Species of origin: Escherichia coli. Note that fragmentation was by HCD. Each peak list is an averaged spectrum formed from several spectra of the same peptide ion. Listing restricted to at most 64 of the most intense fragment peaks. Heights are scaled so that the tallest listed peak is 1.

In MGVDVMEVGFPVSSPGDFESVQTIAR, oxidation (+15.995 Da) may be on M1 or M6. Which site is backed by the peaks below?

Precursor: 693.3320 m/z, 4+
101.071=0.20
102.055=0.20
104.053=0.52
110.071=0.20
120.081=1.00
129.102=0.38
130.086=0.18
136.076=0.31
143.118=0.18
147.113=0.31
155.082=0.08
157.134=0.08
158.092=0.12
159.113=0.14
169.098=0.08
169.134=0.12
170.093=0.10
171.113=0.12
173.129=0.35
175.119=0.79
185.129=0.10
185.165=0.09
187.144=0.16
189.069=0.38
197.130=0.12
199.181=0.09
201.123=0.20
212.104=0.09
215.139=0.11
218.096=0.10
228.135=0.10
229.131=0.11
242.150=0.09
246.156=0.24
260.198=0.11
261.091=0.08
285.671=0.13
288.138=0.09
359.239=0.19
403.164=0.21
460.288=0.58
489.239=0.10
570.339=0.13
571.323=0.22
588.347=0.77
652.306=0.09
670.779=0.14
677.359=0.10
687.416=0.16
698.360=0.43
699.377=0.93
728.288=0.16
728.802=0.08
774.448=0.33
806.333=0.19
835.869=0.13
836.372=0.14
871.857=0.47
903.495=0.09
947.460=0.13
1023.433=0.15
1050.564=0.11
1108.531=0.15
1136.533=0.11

The fragment evidence, b2 at 189.069, b3 at 288.138 and b4 at 403.164, agrees with M6 but not with M1. MGVDVM(ox)EVGFPVSSPGDFESVQTIAR, modified at M6.

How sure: 0.95
Assignments: y1 (175.119) | y2 (246.156) | y3 (359.239) | y4 (460.288) | y5 (588.347) | y6 (687.416) | y7 (774.448) | y8 (903.495) | y9 (1050.564) | b2 (189.069) | b3 (288.138) | b4 (403.164) | y1-NH3 (158.092) | y2-NH3 (229.131) | y5-H2O (570.339) | y5-NH3 (571.323) | y5-H2O^2 (285.671) | int. PG (155.082) | int. IA-CO (157.134) | int. PV-CO (169.134) | int. IA (185.129) | int. TI-CO (187.144) | int. PV (197.130) | int. TI (215.139) | int. VQ (228.135) | Q immonium (101.071) | E immonium (102.055) | M immonium (104.053) | F immonium (120.081)